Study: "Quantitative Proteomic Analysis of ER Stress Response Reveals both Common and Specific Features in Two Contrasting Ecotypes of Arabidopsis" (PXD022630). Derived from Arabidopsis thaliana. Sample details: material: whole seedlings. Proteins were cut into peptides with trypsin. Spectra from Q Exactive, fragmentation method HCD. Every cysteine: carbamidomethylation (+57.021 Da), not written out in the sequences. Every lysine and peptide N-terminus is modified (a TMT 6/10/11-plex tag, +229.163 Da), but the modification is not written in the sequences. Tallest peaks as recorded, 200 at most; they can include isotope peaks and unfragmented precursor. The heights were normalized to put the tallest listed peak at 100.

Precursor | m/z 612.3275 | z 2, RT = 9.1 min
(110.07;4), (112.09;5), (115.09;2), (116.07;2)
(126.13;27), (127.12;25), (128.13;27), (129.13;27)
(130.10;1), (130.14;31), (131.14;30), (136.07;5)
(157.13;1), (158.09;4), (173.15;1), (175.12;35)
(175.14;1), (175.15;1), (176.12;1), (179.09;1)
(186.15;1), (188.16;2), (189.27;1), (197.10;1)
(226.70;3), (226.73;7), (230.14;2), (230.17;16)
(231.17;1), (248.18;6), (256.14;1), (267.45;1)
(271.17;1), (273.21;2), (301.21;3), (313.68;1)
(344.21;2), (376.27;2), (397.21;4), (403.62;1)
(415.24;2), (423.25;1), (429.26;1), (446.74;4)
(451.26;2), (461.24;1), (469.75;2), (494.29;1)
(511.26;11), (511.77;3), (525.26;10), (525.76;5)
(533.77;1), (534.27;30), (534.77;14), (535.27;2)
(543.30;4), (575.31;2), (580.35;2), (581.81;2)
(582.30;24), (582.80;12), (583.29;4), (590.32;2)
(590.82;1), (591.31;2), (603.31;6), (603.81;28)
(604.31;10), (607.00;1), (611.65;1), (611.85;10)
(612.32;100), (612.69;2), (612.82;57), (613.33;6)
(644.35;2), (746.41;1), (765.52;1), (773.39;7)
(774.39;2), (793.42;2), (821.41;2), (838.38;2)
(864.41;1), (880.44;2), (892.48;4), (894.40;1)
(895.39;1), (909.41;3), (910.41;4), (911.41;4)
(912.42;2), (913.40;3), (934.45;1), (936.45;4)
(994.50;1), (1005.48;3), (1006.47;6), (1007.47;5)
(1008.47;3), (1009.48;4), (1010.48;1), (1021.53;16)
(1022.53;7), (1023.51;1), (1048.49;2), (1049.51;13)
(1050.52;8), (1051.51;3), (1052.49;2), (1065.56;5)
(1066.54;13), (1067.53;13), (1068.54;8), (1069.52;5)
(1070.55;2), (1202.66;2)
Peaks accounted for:
- 175.12: y1 +R
- 451.26: y3 +YL
- 880.44: y7
- 344.21: b1 +N
- 415.24: b2 +A
- 543.30: b3 +Q
- 644.35: b4 +T
- 773.39: b5 +E
- 936.45: b6 +Y
- 158.09: y1-NH3
- 271.17: y2-NH3
- 603.31: precursor-H2O^2+
- 603.81: precursor-NH3^2+
- 612.32: precursor^2+
- 112.09: imm(R-NH3)
- 136.07: imm(Y)
- 230.17: intact tag
- 126.13: reporter ion
- 127.12: reporter ion
- 128.13: reporter ion
- 129.13: reporter ion
- 130.14: reporter ion
- 131.14: reporter ion
- 176.12: y1 isotope
- 231.17: intact tag isotope
- 604.31: precursor-NH3^2+ isotope
- 612.82: precursor^2+ isotope
- 613.33: precursor^2+ 2nd isotope
- 774.39: b5 isotope
Plausible peptides:
#1 NAQTEYLR | firm
Mods: only the fixed ones; Molecular formula: C50[13C]4H87N14[15N]O17; Intensity explained: 56%; Precursor neutral mass: 1222.640 Da; Stretches of unproven order: none